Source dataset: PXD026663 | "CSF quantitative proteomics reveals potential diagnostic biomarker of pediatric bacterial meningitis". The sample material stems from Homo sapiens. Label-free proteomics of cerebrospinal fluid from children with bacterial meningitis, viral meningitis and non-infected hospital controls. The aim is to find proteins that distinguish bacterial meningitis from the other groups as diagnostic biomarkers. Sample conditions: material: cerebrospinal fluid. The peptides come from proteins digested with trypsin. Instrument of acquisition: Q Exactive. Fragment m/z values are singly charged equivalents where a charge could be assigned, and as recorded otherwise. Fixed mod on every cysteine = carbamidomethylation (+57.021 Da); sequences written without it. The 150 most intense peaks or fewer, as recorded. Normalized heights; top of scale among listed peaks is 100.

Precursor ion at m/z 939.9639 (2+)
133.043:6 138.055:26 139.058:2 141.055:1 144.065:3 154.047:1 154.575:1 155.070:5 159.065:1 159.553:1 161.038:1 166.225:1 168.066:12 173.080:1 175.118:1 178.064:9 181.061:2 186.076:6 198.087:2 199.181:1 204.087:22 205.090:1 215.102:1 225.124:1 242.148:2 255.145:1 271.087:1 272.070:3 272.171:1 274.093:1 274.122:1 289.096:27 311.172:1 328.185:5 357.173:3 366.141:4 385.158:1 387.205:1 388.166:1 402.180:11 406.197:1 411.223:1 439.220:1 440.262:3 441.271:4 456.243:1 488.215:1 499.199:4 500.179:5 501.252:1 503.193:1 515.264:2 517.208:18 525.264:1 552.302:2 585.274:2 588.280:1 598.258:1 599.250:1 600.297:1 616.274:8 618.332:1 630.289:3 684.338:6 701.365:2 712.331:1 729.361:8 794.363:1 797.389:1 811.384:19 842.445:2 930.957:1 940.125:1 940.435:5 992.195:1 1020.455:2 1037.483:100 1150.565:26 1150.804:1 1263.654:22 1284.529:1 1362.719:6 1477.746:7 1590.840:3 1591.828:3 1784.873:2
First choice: CQLDVLLPEPNCPAPR 0.99
Monoisotopic mass: 1877.9128 Da
Share of listed intensity explained: 68%
Cleavages seen: 11 of 15
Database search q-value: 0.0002
From protein: CCN family member 3 (CCN3, P48745)
Protein positions: 144-159
Species: Homo sapiens
Observed mass: 1877.913 Da
Fragment assignments: 133.043: a1; 175.118: y1; 215.102: int DV; 242.148: int QL; 255.145: y2-17; 271.087: b2-18; 272.070: b2-17; 272.171: y2; 289.096: b2; 328.185: int LDV; 385.158: b3-17; 402.180: b3; 440.262: y4; 441.271: int LDVL; 456.243: int QLDV; 499.199: b4-18; 500.179: b4-17; 517.208: b4; 588.280: a5; 599.250: b5-17; 600.297: y5; 616.274: b5; 701.365: a6; 712.331: b6-17; 729.361: b6; 794.363: y7-17; 811.384: y7; 842.445: b7; 930.957: p-18^2; 1020.455: y9-17; 1037.483: y9; 1150.565: y10; 1263.654: y11; 1362.719: y12; 1477.746: y13; 1590.840: y14